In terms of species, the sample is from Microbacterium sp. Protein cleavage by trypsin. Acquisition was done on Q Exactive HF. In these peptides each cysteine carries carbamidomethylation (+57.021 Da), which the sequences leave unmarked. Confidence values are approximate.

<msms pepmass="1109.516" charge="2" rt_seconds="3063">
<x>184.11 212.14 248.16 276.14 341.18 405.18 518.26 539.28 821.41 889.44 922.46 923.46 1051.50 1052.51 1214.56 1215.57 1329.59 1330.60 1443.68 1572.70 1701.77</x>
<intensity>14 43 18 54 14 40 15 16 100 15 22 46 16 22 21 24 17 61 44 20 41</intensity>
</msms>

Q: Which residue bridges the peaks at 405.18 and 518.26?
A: The gap is 113.08, which matches leucine or isoleucine (L/I), residue mass 113.08.

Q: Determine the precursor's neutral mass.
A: Taking the proton mass 1.00728 off the m/z and then multiplying by 2 gives 2217.017 Da.

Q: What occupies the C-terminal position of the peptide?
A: K = lysine.

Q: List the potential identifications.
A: M[Oxidation]KELEELDYETPANSGFTK
Confidence: 0.99

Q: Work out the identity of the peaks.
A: b2-CH4SO (212.14), y2 (248.16), b2 (276.14), b3-CH4SO (341.18), b3 (405.18), b4 (518.26), y5 (539.28), y8 (821.41), b7 (889.44), y9 (922.46), y10 (1051.50), y11 (1214.56), y11 iso1 (1215.57), y12 (1329.59)

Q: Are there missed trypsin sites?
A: Missed after K2; count 1.